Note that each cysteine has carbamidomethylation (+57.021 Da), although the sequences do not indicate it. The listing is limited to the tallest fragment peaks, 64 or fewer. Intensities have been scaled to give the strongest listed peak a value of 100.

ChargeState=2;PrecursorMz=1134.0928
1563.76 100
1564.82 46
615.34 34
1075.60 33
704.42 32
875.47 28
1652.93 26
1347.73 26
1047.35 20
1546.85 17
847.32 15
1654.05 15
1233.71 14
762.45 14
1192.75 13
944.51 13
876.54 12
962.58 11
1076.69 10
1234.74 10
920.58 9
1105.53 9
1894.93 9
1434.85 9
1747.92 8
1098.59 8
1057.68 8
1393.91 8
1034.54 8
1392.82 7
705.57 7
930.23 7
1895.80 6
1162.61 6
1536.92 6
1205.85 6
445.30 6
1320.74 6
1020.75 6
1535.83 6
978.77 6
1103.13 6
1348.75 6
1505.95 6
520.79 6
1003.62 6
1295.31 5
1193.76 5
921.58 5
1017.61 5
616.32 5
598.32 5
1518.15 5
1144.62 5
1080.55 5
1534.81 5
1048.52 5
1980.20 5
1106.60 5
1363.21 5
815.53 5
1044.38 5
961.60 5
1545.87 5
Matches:
1. RAGTNDFISLSANSEPSFLIK	99%
Mods: none
Molecular formula: C100H159N27O33
Monoisotopic mass: 2266.1594 Da
Error: +5.2 ppm
Intensity explained: 84%
Cleavages seen: 13 of 20
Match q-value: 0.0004
Source protein: P146 adhesin like-protein, p97 paralog (p146, Q5ZZM3)
Protein's organism: Mesomycoplasma hyopneumoniae
Fragment ions: y6 at 704.42, y8 at 920.58, y9 at 1034.54, y10 at 1105.53, y11 at 1192.75, y13 at 1392.82, y14 at 1505.95, y15 at 1652.93, y19^2 at 1020.75, b6 at 615.34, b7 at 762.45, b8 at 875.47, b9 at 962.58, b10 at 1075.60, b11 at 1162.61, b12 at 1233.71, b13 at 1347.73, b14 at 1434.85, b15 at 1563.76, b17 at 1747.92, b18 at 1894.93, y7-H2O at 815.53, y9-NH3 at 1017.61, y20-H2O^2 at 1047.35, b6-NH3 at 598.32, b9-H2O at 944.51, b10-H2O at 1057.68, b11-H2O at 1144.62, b15-H2O at 1545.87, b15-NH3 at 1546.85, a15 at 1535.83, b6 13C at 616.32, y6 13C at 705.57, b8 13C at 876.54, y8 13C at 921.58, b10 13C at 1076.69, y10 13C at 1106.60, y11 13C at 1193.76, b12 13C at 1234.74, b13 13C at 1348.75, y13 13C at 1393.91, b15 13C at 1564.82, y15 13C at 1654.05, b18 13C at 1895.80

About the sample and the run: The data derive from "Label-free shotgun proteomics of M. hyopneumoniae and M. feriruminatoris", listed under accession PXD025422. Organisms in this study: Mesomycoplasma hyopneumoniae 232 and Mycoplasma feriruminatoris. Sample conditions: strain: 232; material: cells; medium: Hayflick medium without glucose with 0.5% sodium pyruvate; time: 48 h growth. Digestion enzyme: trypsin. Mass spectrometer: LTQ Orbitrap Velos. Fragmentation method: CID. Fragments were measured at unit resolution, so match them within 0.5 m/z.